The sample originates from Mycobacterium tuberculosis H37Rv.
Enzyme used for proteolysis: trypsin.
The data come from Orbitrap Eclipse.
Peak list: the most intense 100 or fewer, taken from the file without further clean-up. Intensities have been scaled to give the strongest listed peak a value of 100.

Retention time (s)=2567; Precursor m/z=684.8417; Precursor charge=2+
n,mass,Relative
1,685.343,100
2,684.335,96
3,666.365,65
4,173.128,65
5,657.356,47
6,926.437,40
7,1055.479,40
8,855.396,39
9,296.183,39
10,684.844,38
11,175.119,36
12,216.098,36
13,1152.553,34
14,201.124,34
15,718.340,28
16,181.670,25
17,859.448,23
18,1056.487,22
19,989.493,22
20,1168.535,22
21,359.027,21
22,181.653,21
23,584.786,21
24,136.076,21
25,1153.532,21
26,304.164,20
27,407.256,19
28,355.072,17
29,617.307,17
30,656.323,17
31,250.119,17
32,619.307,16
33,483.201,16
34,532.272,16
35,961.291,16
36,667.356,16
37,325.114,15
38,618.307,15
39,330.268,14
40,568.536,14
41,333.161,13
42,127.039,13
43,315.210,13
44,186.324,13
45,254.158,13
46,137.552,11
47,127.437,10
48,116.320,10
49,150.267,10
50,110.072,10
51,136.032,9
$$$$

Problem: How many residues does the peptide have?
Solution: A total of 12 residues.

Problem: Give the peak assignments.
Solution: 173.128 a2+; 926.437 y8+; 1055.479 y9+; 855.396 y7+; 684.844 precursor++; 175.119 y1+; 201.124 b2+; 718.340 y6+; 1056.487 y9+ isotope; 584.786 y10++; 304.164 y2+; 532.272 y4+; 110.072 imm(H)

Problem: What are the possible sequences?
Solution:
#1 TVLEAHADVEER (prob. 0.99)

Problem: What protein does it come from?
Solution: Uncharacterized protein Rv2633c (Rv2633c, P9WL59), residues 100 to 111.

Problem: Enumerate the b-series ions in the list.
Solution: b2.

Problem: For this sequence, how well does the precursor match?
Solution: m/z calculated: 684.8413. Resulting error: +0.5 ppm.

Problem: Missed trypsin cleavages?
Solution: No missed cleavages.